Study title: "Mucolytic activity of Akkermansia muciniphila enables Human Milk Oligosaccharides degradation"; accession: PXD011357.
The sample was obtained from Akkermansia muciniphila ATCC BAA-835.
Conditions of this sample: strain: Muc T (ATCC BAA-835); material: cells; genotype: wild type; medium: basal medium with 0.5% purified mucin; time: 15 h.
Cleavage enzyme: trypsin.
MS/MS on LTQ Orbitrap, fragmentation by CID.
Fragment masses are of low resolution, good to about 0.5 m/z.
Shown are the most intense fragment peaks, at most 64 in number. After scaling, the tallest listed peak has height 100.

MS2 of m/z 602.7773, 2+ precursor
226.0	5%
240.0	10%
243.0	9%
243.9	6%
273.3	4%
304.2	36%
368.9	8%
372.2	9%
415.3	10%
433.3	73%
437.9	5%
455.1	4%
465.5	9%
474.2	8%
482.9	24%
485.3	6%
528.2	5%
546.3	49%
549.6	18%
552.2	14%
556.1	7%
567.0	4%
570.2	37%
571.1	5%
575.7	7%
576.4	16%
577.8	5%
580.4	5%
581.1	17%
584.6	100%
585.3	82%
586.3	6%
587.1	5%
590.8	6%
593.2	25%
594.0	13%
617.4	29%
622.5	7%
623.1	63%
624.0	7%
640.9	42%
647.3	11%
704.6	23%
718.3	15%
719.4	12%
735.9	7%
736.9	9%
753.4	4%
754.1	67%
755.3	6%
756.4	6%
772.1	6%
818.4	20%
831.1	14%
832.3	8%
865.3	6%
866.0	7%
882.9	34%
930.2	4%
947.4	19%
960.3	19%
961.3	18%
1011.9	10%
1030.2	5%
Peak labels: {"y(2)": 304.2, "y(3)": 433.3, "y(4)": 546.3, "y(5)": 617.4, "y(7)": 818.4, "y(8)": 947.4, "y(3)-H2O": 415.3, "b(2)-H2O": 240.0, "b(7)-NH3": 755.3}
Best match: EQENSALEER
Chance of being right: 99%
Mods: none
Elemental formula: C47H77N15O22
Precursor error: +2.7 ppm
Matched intensity: 22%
Backbone bonds with an ion: 6 of 9